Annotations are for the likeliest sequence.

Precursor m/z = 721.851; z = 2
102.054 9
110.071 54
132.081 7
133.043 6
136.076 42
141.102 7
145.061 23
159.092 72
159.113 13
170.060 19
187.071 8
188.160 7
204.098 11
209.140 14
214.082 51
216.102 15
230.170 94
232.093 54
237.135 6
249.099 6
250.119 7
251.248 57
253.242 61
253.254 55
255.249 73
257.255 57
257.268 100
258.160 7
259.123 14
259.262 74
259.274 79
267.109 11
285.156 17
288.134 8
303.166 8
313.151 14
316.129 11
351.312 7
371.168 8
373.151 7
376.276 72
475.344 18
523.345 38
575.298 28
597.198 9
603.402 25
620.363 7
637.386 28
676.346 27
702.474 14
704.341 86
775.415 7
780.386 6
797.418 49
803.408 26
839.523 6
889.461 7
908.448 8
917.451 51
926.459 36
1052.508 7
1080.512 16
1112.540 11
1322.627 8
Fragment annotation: y(1) +K(tmt) = 376.276; y(2) +F = 523.345; y(3) +N = 637.386; y(4) +C(cam) = 797.418; y(5) +E = 926.459; y(6) +W = 1112.540; b(2) +SG = 145.061; b(3) +S = 232.093; y(3)-NH3 = 620.363; y(4)-NH3 = 780.386; y(5)-H2O = 908.448; b(3)-H2O = 214.082; b(4)-H2O = 313.151; a(3) = 204.098; Imm-E = 102.054; Imm-C(cam) = 133.043; Imm-W = 159.092; tag ion = 230.170
Rank 1: SGSVWEC(cam)NFK(tmt) 0.99
PTMs: carbamidomethylation on C7 and a TMT 6/10/11-plex tag on K10; Calculated monoisotopic mass: 1441.6863 Da; Matched intensity: 33%; Backbone bonds with an ion: 8 of 9; Neutral mass: 1441.687 Da; Order not fixed by the main ion series: S1-G2

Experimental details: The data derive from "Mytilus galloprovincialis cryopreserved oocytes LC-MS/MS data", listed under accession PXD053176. Species sampled: Mytilus galloprovincialis. Experimental condition: material: oocytes; multiplexed conditions: seawater control, DMSO 1.5 M, ethylene glycol 1.5 M, each cryoprotectant with flash freezing or monitored slow freezing; fraction: 4. Proteolytic enzyme: trypsin. Acquisition was done on LTQ Orbitrap Elite.